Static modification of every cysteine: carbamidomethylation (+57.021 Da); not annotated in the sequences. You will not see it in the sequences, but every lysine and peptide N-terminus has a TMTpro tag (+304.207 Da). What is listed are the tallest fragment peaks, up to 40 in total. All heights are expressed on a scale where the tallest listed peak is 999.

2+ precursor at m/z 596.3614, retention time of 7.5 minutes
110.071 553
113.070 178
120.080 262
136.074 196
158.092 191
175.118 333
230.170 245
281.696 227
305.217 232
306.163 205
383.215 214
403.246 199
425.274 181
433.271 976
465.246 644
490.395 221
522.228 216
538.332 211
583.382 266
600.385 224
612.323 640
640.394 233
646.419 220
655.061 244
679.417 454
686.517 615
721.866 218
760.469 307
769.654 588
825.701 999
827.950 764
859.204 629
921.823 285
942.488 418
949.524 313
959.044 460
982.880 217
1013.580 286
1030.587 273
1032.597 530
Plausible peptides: {"VWAVGLSR": "85%", "QDLRSLR": "5%"}
Different peptides fit this precursor.
Mods: only the fixed ones
Calculated mass: 1190.7096 Da
Precursor error: -1.2 ppm
Intensity explained: 6%
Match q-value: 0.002
Protein: Antigen peptide transporter 1 (TAP1, Q03518)
Position in protein: 57-64
Neutral mass: 1190.708 Da
Stretches of unproven order: V1-V4, G5-S7
Fragment matches (best match): y(1) = 175.118 | b(4) = 760.469 | y(1)-NH3 = 158.092

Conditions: The sample originates from Homo sapiens. Recorded for this sample: run type: fraction series; material: spinal cord tissue; extract: high-pH reversed-phase peptide fraction; fraction: 25. Protein cleavage by trypsin. Acquired on Orbitrap Astral with HCD.